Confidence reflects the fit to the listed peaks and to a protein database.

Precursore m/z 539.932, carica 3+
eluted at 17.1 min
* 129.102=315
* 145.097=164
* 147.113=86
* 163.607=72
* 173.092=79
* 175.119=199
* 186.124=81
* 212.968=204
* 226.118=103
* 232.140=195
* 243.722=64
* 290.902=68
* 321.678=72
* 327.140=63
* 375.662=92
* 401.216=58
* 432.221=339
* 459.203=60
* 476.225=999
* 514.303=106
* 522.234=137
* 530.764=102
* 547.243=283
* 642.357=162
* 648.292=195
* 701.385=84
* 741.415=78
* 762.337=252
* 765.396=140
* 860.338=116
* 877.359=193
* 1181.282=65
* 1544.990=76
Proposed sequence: NGKTIQVDNTDAEGR - almost certain
Mods: none
Backbone bonds with an ion: 10 of 14
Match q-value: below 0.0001
Protein match: Cytosol aminopeptidase (LAP3, P00727)
Stretches of unproven order: N1-T4, A12-E13
Identified fragments:
* 129.102=315 (unknown)
* 145.097=164 (unknown)
* 147.113=86 (unknown)
* 163.607=72 (unknown)
* 173.092=79 (unknown)
* 175.119=199 (y1)
* 186.124=81 (internal-GK)
* 212.968=204 (unknown)
* 226.118=103 (unknown)
* 232.140=195 (y2)
* 243.722=64 (unknown)
* 290.902=68 (unknown)
* 321.678=72 (b6++)
* 327.140=63 (unknown)
* 375.662=92 (unknown)
* 401.216=58 (b4)
* 432.221=339 (y4)
* 459.203=60 (unknown)
* 476.225=999 (unknown)
* 514.303=106 (b5)
* 522.234=137 (unknown)
* 530.764=102 (unknown)
* 547.243=283 (y5)
* 642.357=162 (b6)
* 648.292=195 (y6)
* 701.385=84 (unknown)
* 741.415=78 (b7)
* 762.337=252 (y7)
* 765.396=140 (unknown)
* 860.338=116 (y8-NH3)
* 877.359=193 (y8)
* 1181.282=65 (unknown)
* 1544.990=76 (unknown)

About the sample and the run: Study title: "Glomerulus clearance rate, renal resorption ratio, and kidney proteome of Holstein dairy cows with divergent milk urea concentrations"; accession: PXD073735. Sample source (organism): Bos taurus. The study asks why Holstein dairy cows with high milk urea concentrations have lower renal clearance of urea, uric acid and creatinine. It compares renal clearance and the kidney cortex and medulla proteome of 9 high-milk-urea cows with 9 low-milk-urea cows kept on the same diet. Recorded for this sample: strain: German Holstein; material: kidney cortex and medulla; medium: total mixed ration, 15% crude protein. For digestion, trypsin was used. Spectra from Q Exactive HF.